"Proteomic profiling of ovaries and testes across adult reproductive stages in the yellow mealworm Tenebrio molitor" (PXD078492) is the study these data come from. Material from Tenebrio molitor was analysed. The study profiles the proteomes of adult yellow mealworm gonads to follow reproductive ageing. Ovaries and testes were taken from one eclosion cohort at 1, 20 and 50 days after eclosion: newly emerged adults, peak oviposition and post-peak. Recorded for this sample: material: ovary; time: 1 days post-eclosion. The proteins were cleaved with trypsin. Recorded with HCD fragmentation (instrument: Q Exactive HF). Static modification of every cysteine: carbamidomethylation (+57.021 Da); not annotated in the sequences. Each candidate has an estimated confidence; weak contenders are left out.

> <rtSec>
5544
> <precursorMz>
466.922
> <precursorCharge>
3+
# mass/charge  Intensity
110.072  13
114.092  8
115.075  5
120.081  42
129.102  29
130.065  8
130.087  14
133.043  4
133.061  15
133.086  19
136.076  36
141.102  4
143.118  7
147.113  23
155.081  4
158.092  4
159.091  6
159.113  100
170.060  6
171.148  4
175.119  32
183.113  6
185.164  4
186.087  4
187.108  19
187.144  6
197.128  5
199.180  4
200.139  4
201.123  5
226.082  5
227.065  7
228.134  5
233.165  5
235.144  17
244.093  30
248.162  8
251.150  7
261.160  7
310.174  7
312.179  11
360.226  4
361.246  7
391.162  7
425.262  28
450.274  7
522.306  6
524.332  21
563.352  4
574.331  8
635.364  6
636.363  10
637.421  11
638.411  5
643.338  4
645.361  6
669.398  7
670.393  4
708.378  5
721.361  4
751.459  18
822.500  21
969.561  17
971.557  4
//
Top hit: SVDQFANLVLHR [very strong, 99%]
Mods: none
Chemical formula: C62H99N19O18
Theoretical neutral mass: 1397.7415 Da
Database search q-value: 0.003
Taxon: Tenebrio molitor
Neutral mass: 1397.744 Da
Labelled peaks:
mz,ion
110.072,imm H
120.081,imm F
158.092,y1-17
159.113,a2
175.119,y1
186.087,int. AN
187.108,b2
200.139,int. NL-28
228.134,int. NL
244.093,int. DQ
251.150,int. LH
312.179,y2
391.162,int. DQF
425.262,y3
524.332,y4
637.421,y5
751.459,y6
822.500,y7
969.561,y8